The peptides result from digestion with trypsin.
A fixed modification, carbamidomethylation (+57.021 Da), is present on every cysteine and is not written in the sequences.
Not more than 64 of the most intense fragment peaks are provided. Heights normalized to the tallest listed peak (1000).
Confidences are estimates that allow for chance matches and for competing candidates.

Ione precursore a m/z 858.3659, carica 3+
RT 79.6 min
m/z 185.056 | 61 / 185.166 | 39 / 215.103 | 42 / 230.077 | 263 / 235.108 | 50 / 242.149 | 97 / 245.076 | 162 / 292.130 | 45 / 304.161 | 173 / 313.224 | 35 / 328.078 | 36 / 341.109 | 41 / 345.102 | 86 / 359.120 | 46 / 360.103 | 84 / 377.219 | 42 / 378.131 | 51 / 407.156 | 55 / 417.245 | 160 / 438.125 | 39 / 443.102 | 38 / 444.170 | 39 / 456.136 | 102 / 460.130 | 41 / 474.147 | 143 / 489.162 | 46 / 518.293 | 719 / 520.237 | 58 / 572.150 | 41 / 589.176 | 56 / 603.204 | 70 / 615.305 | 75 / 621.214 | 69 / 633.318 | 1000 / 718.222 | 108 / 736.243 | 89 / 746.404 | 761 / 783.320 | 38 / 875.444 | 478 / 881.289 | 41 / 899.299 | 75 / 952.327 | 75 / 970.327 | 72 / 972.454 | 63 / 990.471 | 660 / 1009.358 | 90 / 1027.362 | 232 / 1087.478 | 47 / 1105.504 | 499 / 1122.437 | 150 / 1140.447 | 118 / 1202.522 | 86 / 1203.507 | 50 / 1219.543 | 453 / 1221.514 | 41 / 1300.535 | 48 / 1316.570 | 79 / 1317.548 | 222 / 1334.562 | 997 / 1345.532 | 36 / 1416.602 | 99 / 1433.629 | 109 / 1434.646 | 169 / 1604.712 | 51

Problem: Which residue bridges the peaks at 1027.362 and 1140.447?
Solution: With a residue mass of 113.084, leucine or isoleucine (L/I) matches the gap of 113.085.

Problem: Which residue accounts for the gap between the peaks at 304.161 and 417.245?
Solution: The spacing of 113.084 matches leucine or isoleucine (L/I), whose residue mass is 113.084.

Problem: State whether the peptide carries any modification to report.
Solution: No, none.

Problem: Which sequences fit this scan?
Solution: GGDEDFDYAGLVDNDDELDTLER - almost certain, 99%

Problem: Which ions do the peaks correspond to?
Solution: y5 (633.318) | y11 (1334.562) | y6 (746.404) | y4 (518.293) | y8 (990.471) | y9 (1105.504) | y7 (875.444) | y10 (1219.543) | b3 (230.077) | b10 (1027.362) | y11-NH3 (1317.548) | y2 (304.161) | internal-DE (245.076) | y3 (417.245) | b11-H2O (1122.437) | b5 (474.147) | b11 (1140.447) | y12 (1433.629) | b5-H2O (456.136) | y12-NH3 (1416.602) | internal-AGL (242.149) | b10-H2O (1009.358) | b7 (736.243) | internal-DND (345.102) | y10-NH3 (1202.522) | internal-DED (360.103) | y11-H2O (1316.570) | b9-H2O (952.327) | b8 (899.299) | y5-H2O (615.305) | b6-H2O (603.204) | b6 (621.214) | y8-H2O (972.454) | internal-DYAG (407.156) | internal-DFD (378.131) | internal-YA (235.108) | y9-H2O (1087.478) | b4 (359.120) | internal-YAG (292.130) | internal-VD (215.103) | b12-H2O (1221.514) | internal-DNDD (460.130) | b4-H2O (341.109) | b8-H2O (881.289) | internal-VDND (444.170)

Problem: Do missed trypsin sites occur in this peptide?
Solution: Count: 0.

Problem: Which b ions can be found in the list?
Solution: b3, b4, b5, b6, b7, b8, b10 and b11.

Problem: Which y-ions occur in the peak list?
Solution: y2, y3, y4, y5, y6, y7, y8, y9, y10, y11 and y12.

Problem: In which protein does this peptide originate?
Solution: CCD97-like C-terminal domain-containing protein (SMACR_06820, A0A8S8ZQ18), residues 278 to 300.